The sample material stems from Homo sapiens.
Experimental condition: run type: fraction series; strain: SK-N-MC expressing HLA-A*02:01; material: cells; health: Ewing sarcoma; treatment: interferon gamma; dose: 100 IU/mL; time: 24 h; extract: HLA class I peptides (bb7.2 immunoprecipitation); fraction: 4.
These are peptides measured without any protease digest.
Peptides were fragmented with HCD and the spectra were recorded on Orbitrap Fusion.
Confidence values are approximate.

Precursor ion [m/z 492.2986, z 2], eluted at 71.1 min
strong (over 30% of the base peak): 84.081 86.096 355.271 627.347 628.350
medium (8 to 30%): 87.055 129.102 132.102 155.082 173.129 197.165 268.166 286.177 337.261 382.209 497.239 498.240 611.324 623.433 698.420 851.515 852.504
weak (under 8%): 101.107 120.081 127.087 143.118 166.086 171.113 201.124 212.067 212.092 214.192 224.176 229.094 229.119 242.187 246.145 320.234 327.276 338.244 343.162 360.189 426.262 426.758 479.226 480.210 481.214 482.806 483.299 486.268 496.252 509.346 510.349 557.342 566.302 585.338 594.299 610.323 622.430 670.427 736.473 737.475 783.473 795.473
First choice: SLERVLPGL
Confidence: confident, 99%
Other candidates: none close
PTMs: none
Chemical formula: C44H78N12O13
Explained intensity: 23%
Cleavages seen: 6 of 8
Protein: Proteasome subunit beta type-10 (PSMB10, P40306)
Location: 22-30
Species: Homo sapiens
Observed mass: 982.583 Da
Order not fixed by the main ion series: S1-L2, E3-R4
Identified fragments: 132.102 (y1); 286.177 (y3); 783.473 (y7); 201.124 (b2); 486.268 (b4); 585.338 (b5); 698.420 (b6); 795.473 (b7); 171.113 (y2-H2O); 268.166 (y3-H2O); 173.129 (a2); 557.342 (a5); 670.427 (a6); 483.299 (prec-H2O++); 86.096 (Imm-L/I)